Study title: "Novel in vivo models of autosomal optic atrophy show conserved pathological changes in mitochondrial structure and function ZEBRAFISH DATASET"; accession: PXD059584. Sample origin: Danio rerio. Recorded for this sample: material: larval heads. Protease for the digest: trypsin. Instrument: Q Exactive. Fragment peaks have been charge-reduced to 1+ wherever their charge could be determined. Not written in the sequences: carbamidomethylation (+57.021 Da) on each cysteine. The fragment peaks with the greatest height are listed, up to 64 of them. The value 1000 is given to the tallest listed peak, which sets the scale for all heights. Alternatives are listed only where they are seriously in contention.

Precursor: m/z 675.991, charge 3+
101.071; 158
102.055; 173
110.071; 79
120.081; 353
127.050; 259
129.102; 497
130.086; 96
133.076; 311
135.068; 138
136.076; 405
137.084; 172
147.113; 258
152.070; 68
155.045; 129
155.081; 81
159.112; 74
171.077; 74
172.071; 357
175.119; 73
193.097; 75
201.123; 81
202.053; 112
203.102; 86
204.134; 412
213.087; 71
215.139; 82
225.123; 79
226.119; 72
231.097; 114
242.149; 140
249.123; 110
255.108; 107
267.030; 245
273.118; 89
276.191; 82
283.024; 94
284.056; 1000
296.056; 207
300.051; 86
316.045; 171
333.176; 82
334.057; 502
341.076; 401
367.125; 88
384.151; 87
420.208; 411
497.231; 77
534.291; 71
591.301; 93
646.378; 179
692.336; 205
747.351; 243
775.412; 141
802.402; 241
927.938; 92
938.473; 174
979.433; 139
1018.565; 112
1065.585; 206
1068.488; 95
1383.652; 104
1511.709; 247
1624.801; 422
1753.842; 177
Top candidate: GNTELQSDDKYEIISEGK - confident
Modifications: none
Calculated monoisotopic mass: 2024.9538 Da
Share of listed intensity explained: 46%
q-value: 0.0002
Source protein: Titin isoform X1 (ttn.2, A0AC58GHF7)
Location: 11226-11243
Taxon: Danio rerio
Neutral mass: 2024.951 Da
Annotated peaks:
101.071; 158 (imm(Q))
102.055; 173 (imm(E))
110.071; 79 (?)
120.081; 353 (?)
127.050; 259 (?)
129.102; 497 (y1-18)
130.086; 96 (y1-17)
133.076; 311 (?)
135.068; 138 (?)
136.076; 405 (imm(Y))
137.084; 172 (?)
147.113; 258 (y1)
152.070; 68 (?)
155.045; 129 (b2-17)
155.081; 81 (?)
159.112; 74 (?)
171.077; 74 (?)
172.071; 357 (b2)
175.119; 73 (?)
193.097; 75 (?)
201.123; 81 (?)
202.053; 112 (?)
203.102; 86 (?)
204.134; 412 (y2)
213.087; 71 (?)
215.139; 82 (?)
225.123; 79 (?)
226.119; 72 (?)
231.097; 114 (?)
242.149; 140 (?)
249.123; 110 (?)
255.108; 107 (b3-18)
267.030; 245 (?)
273.118; 89 (b3)
276.191; 82 (?)
283.024; 94 (?)
284.056; 1000 (?)
296.056; 207 (?)
300.051; 86 (?)
316.045; 171 (?)
333.176; 82 (y3)
334.057; 502 (?)
341.076; 401 (?)
367.125; 88 (?)
384.151; 87 (b4-18)
420.208; 411 (y4)
497.231; 77 (b5-18)
534.291; 71 (int KYEI)
591.301; 93 (y10^2+)
646.378; 179 (y6)
692.336; 205 (y12^2+)
747.351; 243 (b13^2+)
775.412; 141 (y7)
802.402; 241 (?)
927.938; 92 (y16^2+)
938.473; 174 (y8)
979.433; 139 (?)
1018.565; 112 (?)
1065.585; 206 (?)
1068.488; 95 (?)
1383.652; 104 (y12)
1511.709; 247 (y13)
1624.801; 422 (y14)
1753.842; 177 (y15)